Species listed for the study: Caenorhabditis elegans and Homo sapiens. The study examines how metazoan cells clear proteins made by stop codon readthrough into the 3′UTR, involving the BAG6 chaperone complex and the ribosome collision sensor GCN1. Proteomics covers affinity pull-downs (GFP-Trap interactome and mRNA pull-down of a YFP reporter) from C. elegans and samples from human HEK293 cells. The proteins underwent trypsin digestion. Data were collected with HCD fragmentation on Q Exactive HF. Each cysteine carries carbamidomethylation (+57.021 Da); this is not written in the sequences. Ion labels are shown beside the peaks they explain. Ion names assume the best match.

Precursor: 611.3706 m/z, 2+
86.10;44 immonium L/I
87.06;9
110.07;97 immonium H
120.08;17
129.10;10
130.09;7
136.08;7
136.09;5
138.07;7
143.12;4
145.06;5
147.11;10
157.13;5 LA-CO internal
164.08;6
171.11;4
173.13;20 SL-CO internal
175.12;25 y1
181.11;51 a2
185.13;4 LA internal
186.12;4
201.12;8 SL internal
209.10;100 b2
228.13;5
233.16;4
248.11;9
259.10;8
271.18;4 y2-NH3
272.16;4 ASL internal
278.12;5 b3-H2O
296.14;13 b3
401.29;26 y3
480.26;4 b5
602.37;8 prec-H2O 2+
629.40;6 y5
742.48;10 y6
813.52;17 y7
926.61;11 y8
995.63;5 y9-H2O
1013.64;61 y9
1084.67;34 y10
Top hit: HASLALIDILR (prob. 99%)
Mods: none | Molecular formula: C55H96N16O15 | Monoisotopic mass: 1220.7241 Da | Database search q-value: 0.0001 | Species: Caenorhabditis elegans | Measured neutral mass: 1220.727 Da | Order not shown by the fragments: I7-D8